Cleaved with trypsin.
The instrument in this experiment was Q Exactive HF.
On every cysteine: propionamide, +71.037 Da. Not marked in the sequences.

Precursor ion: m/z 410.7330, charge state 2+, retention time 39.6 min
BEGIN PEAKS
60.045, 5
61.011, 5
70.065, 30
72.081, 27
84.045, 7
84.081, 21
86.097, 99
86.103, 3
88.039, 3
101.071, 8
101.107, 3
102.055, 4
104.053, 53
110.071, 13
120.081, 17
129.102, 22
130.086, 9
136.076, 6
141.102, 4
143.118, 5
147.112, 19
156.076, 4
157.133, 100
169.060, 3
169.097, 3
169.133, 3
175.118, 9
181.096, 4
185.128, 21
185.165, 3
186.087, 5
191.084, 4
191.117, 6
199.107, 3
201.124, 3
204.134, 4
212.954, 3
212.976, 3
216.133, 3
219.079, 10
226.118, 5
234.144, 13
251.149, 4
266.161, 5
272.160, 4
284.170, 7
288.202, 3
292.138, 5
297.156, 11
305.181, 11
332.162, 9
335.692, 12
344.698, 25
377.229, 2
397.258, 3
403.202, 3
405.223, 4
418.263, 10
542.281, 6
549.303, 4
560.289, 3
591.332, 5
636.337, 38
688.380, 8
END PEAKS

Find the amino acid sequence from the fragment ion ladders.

At charge 2+, a precursor m/z of 410.7330 gives a neutral mass of 819.451 Da.

y-ion series, C-terminus onward, starting at 19.018 (water plus a proton):
y1 147.112: +128.094 = K
y2 234.144: +87.032 = S
y3 305.181: +71.037 = A
y4 418.263: +113.082 = L/I
y5 549.303: +131.040 = M
y6 636.337: +87.034 = S
Beyond the last y ion, up to the whole peptide (MH+): 184.12 = a gap that may be A + L/I (this step gives no order)

Reading from the N-terminal end, the b series starts at a proton (1.007):
b2 185.128: +184.121 = a gap that may be A + L/I (this step gives no order)
b3 272.160: +87.032 = S
b4 403.202: +131.042 = M

Sequence with mass gaps: <gap 184.121>SMLASK. Leu and Ile weigh the same, so both are written L.

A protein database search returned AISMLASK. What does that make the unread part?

AI accounts for the 184.121 gap (calc. 184.121).
Its calculated mass is 819.452 Da, and the precursor gives 819.451.

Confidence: secure
Fragment assignments:
60.045: imm. S
84.081: imm. K-17
86.097: imm. L/I
101.107: imm. K
104.053: imm. M
129.102: y1-18
130.086: y1-17
147.112: y1
157.133: a2
185.128: b2
191.084: int. SM-28
201.124: y4-17^2+
216.133: y2-18
219.079: int. SM
234.144: y2
272.160: b3
305.181: y3
332.162: int. ISM
403.202: b4
418.263: y4
549.303: y5
636.337: y6